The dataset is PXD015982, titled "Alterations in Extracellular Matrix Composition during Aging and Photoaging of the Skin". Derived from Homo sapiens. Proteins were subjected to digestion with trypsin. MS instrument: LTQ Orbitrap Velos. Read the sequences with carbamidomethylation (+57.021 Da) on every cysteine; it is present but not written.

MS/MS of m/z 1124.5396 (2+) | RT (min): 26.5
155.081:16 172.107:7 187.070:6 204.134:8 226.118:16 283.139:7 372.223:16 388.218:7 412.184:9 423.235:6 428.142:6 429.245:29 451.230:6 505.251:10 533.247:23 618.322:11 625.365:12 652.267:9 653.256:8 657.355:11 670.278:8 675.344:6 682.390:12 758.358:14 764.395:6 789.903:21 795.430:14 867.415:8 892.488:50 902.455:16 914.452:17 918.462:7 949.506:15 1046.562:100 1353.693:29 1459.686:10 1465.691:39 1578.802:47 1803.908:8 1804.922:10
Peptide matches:
1. GENGSPGAPGAP[Oxidation]GHPGPP[Oxidation]GPVGPAGK | 0.70
Measured neutral mass: 2247.065 Da
Ion assignments:
1046.56,y12
892.49,y10
1578.80,y18
429.25,y5
1353.69,y15
533.25,int. PGAP[Oxidation]GH
789.90,y18^2+
155.08,int. PG
902.46,y21^2+
372.22,y4
226.12,int. PGA
949.51,y11
795.43,y9
625.37,y7
682.39,y8
1804.92,y21 iso1
652.27,b8-18
653.26,b8-17
1803.91,y21
204.13,y2
670.28,b8
283.14,int. GAPG
428.14,b5-17
451.23,int. PGAPGA
187.07,b2